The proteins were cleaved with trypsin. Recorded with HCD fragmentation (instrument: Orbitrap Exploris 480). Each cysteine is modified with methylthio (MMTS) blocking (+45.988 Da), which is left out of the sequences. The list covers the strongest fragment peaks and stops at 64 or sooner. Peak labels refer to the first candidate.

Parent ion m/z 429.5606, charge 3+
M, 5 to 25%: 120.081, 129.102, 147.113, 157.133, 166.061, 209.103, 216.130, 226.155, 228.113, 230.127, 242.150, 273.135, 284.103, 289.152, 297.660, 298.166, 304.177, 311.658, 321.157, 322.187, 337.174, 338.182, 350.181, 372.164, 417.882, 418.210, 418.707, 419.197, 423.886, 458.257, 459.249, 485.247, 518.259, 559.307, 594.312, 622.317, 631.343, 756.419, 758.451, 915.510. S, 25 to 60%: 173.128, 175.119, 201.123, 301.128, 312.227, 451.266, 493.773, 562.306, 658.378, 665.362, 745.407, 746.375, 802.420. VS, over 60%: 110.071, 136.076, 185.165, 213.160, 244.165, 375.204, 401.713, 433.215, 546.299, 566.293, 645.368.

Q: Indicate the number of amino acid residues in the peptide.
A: 10 residues.

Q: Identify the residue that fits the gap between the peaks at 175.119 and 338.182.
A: The two peaks differ by 163.063; this matches tyrosine (Y), residue mass 163.063.

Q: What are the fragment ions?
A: 110.071 (immonium H); 136.076 (immonium Y); 175.119 (y1); 273.135 (a2); 301.128 (b2); 311.658 (b5(2+)); 321.157 (y2-NH3); 322.187 (internal HAI); 338.182 (y2); 372.164 (b3); 375.204 (y9(3+)); 401.713 (y6(2+)); 418.707 (b7(2+)); 423.886 (p-NH3(3+)); 451.266 (y3); 458.257 (y7(2+)); 459.249 (internal HAIH); 485.247 (b4); 493.773 (y8(2+)); 562.306 (y9(2+)); 566.293 (y4); 594.312 (a5); 622.317 (b5); 665.362 (y5); 802.420 (y6); 915.510 (y7)

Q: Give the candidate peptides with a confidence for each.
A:
- YHAIHVDIYR	0.99